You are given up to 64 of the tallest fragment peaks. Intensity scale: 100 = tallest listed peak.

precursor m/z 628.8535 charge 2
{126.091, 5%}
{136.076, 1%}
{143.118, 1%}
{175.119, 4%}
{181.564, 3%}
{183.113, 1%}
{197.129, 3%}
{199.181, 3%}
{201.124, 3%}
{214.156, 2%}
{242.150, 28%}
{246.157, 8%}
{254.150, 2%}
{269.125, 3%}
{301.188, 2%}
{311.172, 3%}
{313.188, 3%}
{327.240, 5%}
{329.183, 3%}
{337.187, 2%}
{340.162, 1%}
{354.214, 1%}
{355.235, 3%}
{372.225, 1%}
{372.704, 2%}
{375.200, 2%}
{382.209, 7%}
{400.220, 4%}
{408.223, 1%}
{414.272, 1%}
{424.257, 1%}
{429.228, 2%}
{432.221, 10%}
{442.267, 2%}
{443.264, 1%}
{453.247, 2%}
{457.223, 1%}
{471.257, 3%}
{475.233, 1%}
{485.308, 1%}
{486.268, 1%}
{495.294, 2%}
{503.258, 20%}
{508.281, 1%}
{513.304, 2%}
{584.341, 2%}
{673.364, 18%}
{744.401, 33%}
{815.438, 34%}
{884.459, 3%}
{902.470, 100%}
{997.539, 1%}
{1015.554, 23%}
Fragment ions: 175.119 = y1 +R | 246.157 = y2 +A | 375.200 = y3 +E | 432.221 = y4 +G | 503.258 = y5 +A | 673.364 = y6 +K(ac) | 337.187 = y6(2+) | 744.401 = y7 +A | 372.704 = y7(2+) | 815.438 = y8 +A | 408.223 = y8(2+) | 902.470 = y9 +S | 1015.554 = y10 +I | 508.281 = y10(2+) | 242.150 = b3 +AGI | 355.235 = b4 +I | 442.267 = b5 +S | 513.304 = b6 +A | 584.341 = b7 +A | 884.459 = y9-H2O | 997.539 = y10-H2O | 424.257 = b5-H2O | 495.294 = b6-H2O | 214.156 = a3 | 327.240 = a4 | 414.272 = a5 | 485.308 = a6 | 183.113 = IS-H2O internal | 201.124 = IS internal | 313.188 = AAK(ac) internal | 400.220 = SAAK(ac) internal | 126.091 = immonium K(ac)-NH3 | 143.118 = immonium K(ac)
Peptide call: AGIISAAK(ac)AGEAR, 99%
PTMs: acetylation on K8 | Formula: C53H93N17O18 | Explained intensity: 88% | Backbone bonds with an ion: 10 of 12 | Species: Saccharomyces cerevisiae | Observed mass: 1255.692 Da

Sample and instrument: The sample comes from Saccharomyces cerevisiae. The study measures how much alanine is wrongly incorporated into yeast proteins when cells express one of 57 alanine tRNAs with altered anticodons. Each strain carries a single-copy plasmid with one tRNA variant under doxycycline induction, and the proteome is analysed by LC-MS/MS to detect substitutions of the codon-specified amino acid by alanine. Digest: trypsin. The mass spectrometer used was Orbitrap Eclipse, with HCD as the fragmentation method.